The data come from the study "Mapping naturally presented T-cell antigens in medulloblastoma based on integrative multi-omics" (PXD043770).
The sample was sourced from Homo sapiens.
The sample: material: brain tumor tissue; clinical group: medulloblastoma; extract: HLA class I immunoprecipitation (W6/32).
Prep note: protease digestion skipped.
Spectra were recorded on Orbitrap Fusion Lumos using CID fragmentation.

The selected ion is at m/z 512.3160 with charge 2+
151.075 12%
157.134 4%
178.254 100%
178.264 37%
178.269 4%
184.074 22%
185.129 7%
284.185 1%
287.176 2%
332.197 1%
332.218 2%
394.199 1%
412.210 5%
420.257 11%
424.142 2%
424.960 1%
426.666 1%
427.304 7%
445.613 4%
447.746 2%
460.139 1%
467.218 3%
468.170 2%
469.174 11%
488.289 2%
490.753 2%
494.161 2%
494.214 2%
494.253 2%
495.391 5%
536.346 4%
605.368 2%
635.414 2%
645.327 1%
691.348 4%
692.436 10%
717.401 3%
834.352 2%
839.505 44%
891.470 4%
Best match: LAFGVIIYK (0.99)
Mods: none
Molecular formula: C52H82N10O11
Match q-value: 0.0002
Measured neutral mass: 1022.617 Da
Order not fixed by the main ion series: L1-A2, I6-K9
Peak annotations: {"536.346": "y4", "635.414": "y5", "692.436": "y6", "839.505": "y7", "420.257": "y7++", "185.129": "b2", "332.197": "b3", "488.289": "b5", "157.134": "a2"}